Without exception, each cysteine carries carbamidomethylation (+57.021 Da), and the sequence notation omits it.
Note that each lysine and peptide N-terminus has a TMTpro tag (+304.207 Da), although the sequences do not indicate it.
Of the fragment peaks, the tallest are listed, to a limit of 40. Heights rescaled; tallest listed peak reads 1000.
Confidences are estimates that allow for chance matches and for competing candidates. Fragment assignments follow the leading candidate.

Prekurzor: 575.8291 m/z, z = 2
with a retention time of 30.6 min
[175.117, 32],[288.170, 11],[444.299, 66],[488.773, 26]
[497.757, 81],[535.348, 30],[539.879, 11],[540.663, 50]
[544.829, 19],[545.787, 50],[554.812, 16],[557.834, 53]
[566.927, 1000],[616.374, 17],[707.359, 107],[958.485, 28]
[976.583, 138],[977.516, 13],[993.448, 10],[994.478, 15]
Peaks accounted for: 175.117 (y1 +R), 444.299 (y3 +LR), 616.374 (y5 +GD), 707.359 (b4), 488.773 (b6 2+ +LR)
Best candidate: TEGDLRR (0.90)
Modified residues: only the fixed ones; Elemental formula: C41[13C]7H84N14[15N]2O16; Error: +0.8 ppm; Intensity explained: 14%; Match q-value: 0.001; Taxon: Streptomyces formicae; Residues the ladder does not order: T1-E2, G3-D4, L5-R6

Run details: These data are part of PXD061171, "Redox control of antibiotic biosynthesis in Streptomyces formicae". Source species: Streptomyces formicae. Sample details: material: whole-cell biomass; medium: SFM agar; time: 5 days growth. The digestion used trypsin. These are CID spectra acquired on Orbitrap Eclipse.